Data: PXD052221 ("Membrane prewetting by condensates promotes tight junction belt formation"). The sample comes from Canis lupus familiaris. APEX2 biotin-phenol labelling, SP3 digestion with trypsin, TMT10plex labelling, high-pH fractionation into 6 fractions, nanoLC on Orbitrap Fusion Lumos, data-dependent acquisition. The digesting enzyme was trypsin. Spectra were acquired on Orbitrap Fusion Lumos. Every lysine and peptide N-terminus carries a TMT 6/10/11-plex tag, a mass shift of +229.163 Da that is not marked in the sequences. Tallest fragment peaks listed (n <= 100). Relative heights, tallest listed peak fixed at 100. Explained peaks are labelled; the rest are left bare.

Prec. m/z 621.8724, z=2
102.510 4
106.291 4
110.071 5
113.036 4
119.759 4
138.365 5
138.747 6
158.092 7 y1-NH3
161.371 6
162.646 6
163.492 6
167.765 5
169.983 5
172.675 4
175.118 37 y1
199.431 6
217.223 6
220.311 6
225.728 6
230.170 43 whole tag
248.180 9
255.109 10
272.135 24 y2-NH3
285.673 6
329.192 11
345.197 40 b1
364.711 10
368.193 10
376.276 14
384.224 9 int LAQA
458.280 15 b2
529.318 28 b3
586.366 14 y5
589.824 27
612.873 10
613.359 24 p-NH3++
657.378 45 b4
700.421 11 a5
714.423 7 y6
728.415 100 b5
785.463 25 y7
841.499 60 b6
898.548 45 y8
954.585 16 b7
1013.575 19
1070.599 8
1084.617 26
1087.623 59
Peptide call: DLAQALINR
ID confidence: 99%
Mods: only the fixed ones
Chemical formula: C51[13C]4H96N15[15N]O16
Calculated monoisotopic mass: 1241.7295 Da
Explained intensity: 64%
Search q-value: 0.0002
Protein: Nucleolar protein 1 (NOP2, A0A8I3Q5B1)
Position in protein: 328-336
Residues whose order the peaks leave open: none